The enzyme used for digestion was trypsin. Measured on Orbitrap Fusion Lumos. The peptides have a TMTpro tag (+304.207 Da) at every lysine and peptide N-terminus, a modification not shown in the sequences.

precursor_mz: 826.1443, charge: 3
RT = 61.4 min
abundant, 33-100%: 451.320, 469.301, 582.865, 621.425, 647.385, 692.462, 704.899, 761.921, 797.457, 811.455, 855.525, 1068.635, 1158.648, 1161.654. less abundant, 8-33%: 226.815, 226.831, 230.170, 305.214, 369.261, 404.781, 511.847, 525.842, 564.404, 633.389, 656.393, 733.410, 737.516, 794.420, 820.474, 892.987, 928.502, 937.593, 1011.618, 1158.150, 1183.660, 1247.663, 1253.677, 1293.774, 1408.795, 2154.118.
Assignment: KAEINEN[Deamidated]GGVYAGLK 0.99
Modifications: deamidation on N7; Chemical formula: C92[13C]21H185N21[15N]6O33; Share of listed intensity explained: 75%; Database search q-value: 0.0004; Protein match: Valine--tRNA ligase (valS, Q6MQK8); Position in protein: 303-317; Organism: Bdellovibrio bacteriovorus; Measured neutral mass: 2475.411 Da; Order not fixed by the main ion series: none
Peak identities:
m/z 704.899: b7(2+)
m/z 621.425: y3
m/z 451.320: y1
m/z 1068.635: y8
m/z 692.462: y4
m/z 469.301: b3(2+)
m/z 761.921: b9(2+)
m/z 855.525: y5
m/z 647.385: b6(2+)
m/z 811.455: b10(2+)
m/z 582.865: b5(2+)
m/z 525.842: b4(2+)
m/z 1183.660: y9
m/z 564.404: y2
m/z 892.987: b11(2+)
m/z 820.474: precursor-17(3+)
m/z 937.593: b3
m/z 305.214: intact tag
m/z 733.410: b8(2+)
m/z 1408.795: b7
m/z 737.516: b1
m/z 928.502: b12(2+)
m/z 369.261: b1(2+)
m/z 1011.618: y7
m/z 404.781: b2(2+)
m/z 1293.774: b6